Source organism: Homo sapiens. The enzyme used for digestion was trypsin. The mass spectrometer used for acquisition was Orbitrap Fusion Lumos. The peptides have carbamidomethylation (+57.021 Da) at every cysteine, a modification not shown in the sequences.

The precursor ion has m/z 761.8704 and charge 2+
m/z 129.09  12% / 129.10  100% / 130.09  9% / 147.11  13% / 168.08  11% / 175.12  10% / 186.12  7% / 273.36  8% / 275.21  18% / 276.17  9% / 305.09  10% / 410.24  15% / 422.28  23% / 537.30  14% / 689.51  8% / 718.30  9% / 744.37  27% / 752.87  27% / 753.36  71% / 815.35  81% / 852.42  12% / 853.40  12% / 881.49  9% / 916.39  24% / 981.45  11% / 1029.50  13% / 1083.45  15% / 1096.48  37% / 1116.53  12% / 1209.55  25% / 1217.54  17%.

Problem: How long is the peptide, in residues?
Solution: Residue count: 13.

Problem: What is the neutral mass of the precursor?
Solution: 1521.726 Da, where the mass equals 2 times (m/z − 1.00728).

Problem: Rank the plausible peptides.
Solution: QGKLDEAEDDFKK (99%)

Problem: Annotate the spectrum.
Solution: 147.11 y1, 275.21 y2, 422.28 y3, 537.30 y4, 852.42 y7, 981.45 y8, 1096.48 y9, 1209.55 y10, 129.10 y1-H2O, 130.09 y1-NH3, 168.08 b2-H2O, 410.24 b4-NH3, 853.40 b8-H2O, 1083.45 b10-H2O, 752.87 precursor-H2O(2+), 753.36 precursor-NH3(2+), 186.12 int(GK), 276.17 int(FK)

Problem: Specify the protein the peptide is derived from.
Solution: DnaJ homolog subfamily C member 3 (DNAJC3, Q13217), residues 118 to 130.

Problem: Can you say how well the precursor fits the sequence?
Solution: The deviation from the calculated m/z of 761.8728 is -3.2 ppm.